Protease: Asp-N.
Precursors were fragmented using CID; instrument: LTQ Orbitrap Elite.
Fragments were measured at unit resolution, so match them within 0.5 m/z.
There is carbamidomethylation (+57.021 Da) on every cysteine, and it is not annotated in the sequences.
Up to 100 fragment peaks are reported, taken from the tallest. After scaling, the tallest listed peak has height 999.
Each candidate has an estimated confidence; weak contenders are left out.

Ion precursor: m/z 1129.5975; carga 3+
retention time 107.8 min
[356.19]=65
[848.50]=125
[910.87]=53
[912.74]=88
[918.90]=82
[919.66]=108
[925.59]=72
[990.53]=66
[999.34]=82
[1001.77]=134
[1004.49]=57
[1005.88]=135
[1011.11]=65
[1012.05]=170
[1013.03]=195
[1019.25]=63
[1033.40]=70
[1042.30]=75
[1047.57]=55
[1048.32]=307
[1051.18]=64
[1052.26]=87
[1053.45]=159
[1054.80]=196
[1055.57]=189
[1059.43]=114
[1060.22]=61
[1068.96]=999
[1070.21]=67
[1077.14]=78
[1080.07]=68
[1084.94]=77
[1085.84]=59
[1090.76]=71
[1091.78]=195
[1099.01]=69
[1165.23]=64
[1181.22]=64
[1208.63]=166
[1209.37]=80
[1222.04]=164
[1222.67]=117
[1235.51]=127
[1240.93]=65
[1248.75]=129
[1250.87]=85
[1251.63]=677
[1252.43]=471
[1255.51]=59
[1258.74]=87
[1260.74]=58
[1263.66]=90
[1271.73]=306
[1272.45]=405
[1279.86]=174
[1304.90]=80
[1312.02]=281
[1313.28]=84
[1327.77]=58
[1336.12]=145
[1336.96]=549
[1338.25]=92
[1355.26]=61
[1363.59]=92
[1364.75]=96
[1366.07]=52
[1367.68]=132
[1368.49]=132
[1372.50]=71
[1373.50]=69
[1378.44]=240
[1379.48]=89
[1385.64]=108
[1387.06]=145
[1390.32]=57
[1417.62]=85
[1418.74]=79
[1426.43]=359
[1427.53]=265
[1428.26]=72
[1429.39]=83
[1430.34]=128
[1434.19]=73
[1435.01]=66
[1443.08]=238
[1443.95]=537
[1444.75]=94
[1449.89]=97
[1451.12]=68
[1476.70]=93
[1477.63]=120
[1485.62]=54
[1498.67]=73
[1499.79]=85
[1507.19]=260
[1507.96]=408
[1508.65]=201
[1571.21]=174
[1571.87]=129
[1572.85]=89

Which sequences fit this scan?
  DTAFTPEERQKFEISSRLPPIVETLQQQV (0.90)

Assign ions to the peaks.
y11 = 1251.63; y12 = 1364.75; y21^2+ = 1248.75; y22^2+ = 1313.28; y24^2+ = 1426.43; y25^2+ = 1476.70; b9 = 1047.57; b17^2+ = 1012.05; b18^2+ = 1068.96; b21^2+ = 1222.04; b22^2+ = 1271.73; b23^2+ = 1336.12; b24^2+ = 1387.06; b26^2+ = 1507.19; b27^2+ = 1571.21; b27^3+ = 1048.32; y3-H2O = 356.19; y11 isotope = 1252.43